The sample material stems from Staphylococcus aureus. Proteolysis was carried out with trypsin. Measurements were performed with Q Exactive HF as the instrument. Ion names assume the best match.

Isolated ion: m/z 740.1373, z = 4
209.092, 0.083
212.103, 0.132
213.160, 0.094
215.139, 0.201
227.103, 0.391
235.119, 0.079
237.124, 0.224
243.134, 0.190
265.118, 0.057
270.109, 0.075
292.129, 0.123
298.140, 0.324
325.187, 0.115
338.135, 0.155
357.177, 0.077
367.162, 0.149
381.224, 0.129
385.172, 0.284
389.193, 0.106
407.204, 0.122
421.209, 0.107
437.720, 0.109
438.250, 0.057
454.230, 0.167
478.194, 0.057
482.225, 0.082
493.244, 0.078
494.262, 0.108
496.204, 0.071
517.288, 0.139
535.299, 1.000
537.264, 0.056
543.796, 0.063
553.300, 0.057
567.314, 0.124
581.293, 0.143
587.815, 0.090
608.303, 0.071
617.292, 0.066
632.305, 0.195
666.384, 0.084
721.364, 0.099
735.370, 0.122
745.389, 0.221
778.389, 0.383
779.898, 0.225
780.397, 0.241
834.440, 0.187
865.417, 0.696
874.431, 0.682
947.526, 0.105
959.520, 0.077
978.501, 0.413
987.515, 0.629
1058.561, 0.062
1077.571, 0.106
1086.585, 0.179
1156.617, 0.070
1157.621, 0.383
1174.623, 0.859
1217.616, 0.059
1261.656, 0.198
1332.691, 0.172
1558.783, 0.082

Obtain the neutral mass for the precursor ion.
The calculation (m/z − 1.00728) × 4 returns 2956.520 Da.

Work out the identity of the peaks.
y3 +PHK 381.22, y4 +G 438.25, y5 +P 535.30, y7 +GE 721.36, y8 +G 778.39, y9 +S 865.42, y10 +L 978.50, y11 +V 1077.57, y12 +P 1174.62, y12^2+ 587.82, y13 +S 1261.66, y14 +A 1332.69, y16 +PE 1558.78, y16^2+ 779.90, b3 +KEY 421.21, b5 +PN 632.31, b6 +I 745.39, b7 +E 874.43, b7^2+ 437.72, b8 +I 987.52, b8^2+ 494.26, b9 +V 1086.59, b9^2+ 543.80, b10 +A 1157.62, y12-H2O 1156.62, a8 959.52, int. EP-H2O 209.09, int. PN 212.10, int. IV 213.16, int. EP 227.10, int. PH 235.12, int. PEA 298.14, int. PNI 325.19, int. NIE 357.18, int. PEAS 385.17, int. PGPH 389.19, int. PNIE 454.23, int. PEASP 482.23, int. PNIEI 567.31, int. PEASPV 581.29, int. PNIEIV 666.38, y16^2+ M+1 780.40

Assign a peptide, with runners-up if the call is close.
KEYPNIEIVAIEPEASPVLSGGEPGPHK - 99%
Probably co-isolated: EIYQIVLESQMK [z=2] - b2 243.13, y4 493.24, y6 735.37, y7 834.44, y8 947.53